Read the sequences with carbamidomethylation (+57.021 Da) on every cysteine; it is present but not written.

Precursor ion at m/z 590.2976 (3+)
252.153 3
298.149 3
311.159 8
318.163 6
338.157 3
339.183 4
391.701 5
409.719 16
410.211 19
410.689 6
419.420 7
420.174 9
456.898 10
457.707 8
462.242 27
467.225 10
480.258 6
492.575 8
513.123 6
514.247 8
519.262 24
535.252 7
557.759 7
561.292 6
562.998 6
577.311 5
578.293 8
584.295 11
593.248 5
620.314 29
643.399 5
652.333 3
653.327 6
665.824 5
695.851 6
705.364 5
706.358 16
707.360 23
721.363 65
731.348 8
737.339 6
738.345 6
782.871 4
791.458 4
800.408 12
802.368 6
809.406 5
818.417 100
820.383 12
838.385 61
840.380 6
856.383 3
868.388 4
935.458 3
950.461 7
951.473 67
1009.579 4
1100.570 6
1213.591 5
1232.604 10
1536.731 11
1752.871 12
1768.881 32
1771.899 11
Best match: LTHYHEGLPTTWGTR
Match confidence: fairly confident, 90%
Modified residues: none
Precursor error: +1.0 ppm
Matched intensity: 57%
Bond coverage: 5 of 14
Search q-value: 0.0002
Protein match: Multifunctional procollagen lysine hydroxylase and glycosyltransferase LH3 (PLOD3, O60568)
Position in protein: 715-729
Measured neutral mass: 1767.871 Da
Ions assigned: 409.72 y_7^2, 410.69 b_7-H2O^2, 467.23 b_8-H2O^2, 519.26 y_4, 584.30 p-H2O^3, 620.31 y_5, 721.36 y_6, 738.35 b_13-H2O^2, 800.41 y_7-H2O, 818.42 y_7, 820.38 b_7-H2O, 838.39 b_7, 951.47 b_8, 1232.60 b_11-H2O, 1536.73 y_13-H2O, 1768.88 p

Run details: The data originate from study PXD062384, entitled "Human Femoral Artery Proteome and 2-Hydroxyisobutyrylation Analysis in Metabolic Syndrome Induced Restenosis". Sample: Homo sapiens. Protease for the digest: trypsin. MS/MS acquired on timsTOF Pro. Multiply charged fragments may be listed at their singly charged m/z, since the data were charge-deconvoluted.